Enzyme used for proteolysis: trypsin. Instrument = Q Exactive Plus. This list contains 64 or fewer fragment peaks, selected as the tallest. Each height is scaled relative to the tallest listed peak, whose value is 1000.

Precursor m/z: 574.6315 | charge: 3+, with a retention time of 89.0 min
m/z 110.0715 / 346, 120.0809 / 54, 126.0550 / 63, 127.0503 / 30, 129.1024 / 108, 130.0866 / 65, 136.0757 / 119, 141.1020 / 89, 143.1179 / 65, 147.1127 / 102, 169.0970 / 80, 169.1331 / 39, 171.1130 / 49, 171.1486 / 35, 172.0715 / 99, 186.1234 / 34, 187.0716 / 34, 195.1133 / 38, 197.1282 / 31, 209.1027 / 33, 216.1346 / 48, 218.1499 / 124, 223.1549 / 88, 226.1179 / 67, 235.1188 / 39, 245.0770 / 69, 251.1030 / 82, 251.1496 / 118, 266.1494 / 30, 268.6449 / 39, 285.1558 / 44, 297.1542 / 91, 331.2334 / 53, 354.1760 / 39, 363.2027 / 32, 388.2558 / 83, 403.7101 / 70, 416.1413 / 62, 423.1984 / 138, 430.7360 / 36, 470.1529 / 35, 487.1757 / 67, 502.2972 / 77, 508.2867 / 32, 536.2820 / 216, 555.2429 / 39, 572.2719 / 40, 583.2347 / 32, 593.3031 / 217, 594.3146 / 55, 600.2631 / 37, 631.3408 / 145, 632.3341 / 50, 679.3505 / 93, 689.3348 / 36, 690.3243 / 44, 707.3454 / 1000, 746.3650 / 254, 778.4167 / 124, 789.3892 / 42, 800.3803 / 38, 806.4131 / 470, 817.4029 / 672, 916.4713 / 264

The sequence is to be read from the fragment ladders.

The precursor m/z of 574.6315 at charge 3+ translates to a neutral mass of 1720.873 Da.

From the C-terminus, the y series, with water plus one proton (19.018) as its origin:
y1 147.1127: +128.0949 = K
y2 218.1499: +71.0372 = A
y3 331.2334: +113.0835 = L/I
y4 388.2558: +57.0224 = G
y5 502.2972: +114.0414 = N
y6 631.3408: +129.0436 = E
y7 746.3650: +115.0242 = D
y8 817.4029: +71.0379 = A
y9 916.4713: +99.0684 = V
Going from the last y ion to the whole peptide (MH+): 805.41 = a stretch that the mass alone does not identify

b ladder from the N-terminus, baseline proton = 1.007:
b2 251.1496: +250.1423 = perhaps H + L/I (order unknown)
b4 423.1984: +172.0488 = perhaps D + G (order unknown)
b5 536.2820: +113.0836 = L/I
b6 593.3031: +57.0211 = G
b7 707.3454: +114.0423 = N
b8 806.4131: +99.0677 = V

Together the steps give {250.1423}{172.0488}LGNVVADENGLAK, with each open stretch written as its mass. Leu and Ile weigh the same, so both are written L.

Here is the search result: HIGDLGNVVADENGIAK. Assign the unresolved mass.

Gap 250.1423 -> HI (250.143)
Gap 172.0488 -> GD (172.048)
Whole peptide: calculated 1720.874 Da, measured 1720.873.

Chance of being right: 0.99
Peak annotations: 707.35 b7 | 817.40 y8 | 806.41 b8 | 110.07 immonium H | 916.47 y9 | 746.37 y7 | 593.30 b6 | 536.28 b5 | 631.34 y6 | 423.20 b4 | 778.42 a8 | 218.15 y2 | 251.15 b2 | 129.10 y1-H2O | 147.11 y1 | 172.07 internal GN | 679.35 a7 | 297.15 b6++ | 223.15 a2 | 388.26 y4 | 502.30 y5 | 403.71 b8++ | 245.08 internal DE | 130.09 y1-NH3 | 143.12 internal IG-CO | 416.14 internal DENG | 331.23 y3 | 171.11 internal IG | 285.16 internal LGN | 690.32 b7-NH3 | 789.39 b8-NH3 | 354.18 b7++ | 268.64 b5++ | 800.38 y8-NH3 | 689.33 b7-H2O | 187.07 internal AD | 508.29 a5